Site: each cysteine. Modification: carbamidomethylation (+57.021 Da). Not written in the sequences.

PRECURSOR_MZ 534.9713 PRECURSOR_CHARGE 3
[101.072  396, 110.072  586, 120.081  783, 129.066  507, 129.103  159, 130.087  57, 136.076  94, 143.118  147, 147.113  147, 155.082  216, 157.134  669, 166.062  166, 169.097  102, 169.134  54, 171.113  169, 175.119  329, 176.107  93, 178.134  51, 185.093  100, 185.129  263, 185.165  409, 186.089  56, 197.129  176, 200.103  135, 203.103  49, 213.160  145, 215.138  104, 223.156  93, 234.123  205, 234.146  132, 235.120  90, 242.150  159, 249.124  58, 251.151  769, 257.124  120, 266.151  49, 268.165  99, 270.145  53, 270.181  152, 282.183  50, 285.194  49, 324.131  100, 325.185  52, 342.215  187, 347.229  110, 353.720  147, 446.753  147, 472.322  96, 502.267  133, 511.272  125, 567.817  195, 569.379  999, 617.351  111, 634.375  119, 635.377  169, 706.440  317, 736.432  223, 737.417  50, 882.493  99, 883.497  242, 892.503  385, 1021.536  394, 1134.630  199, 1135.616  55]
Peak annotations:
a2 101.072
H immonium 110.072
b2 129.066
GL-CO internal 143.118
AI-CO internal 157.134
PA internal 169.097
GL internal 171.113
y1 175.119
AI internal 185.129
LV-CO internal 185.165
b3 200.103
LV internal 213.160
HP internal 235.120
AGL internal 242.150
b4 257.124
GLV internal 270.181
PAI internal 282.183
y5++ 285.194
GEH internal 324.131
y6++ 353.720
y8++ 446.753
y4 472.322
y9-H2O++ 502.267
y9++ 511.272
y10++ 567.817
y5 569.379
y11++ 617.351
y6 706.440
y8 892.503
y9 1021.536
y10 1134.630
Interpretation: GAAGLVLEGEHPAILR (99%)
Calculated mass: 1601.8889 Da | Precursor error: +2.0 ppm | Matched intensity: 61% | Cleavages seen: 11 of 15 | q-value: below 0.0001 | Organism: Neurospora crassa | Residues the ladder does not order: G1-A2, G9-E10, A13-L15

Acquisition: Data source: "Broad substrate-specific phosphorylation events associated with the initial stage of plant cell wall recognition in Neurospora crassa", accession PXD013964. Organism: Neurospora crassa. The proteins had been digested by trypsin. The instrument in this experiment was Q Exactive.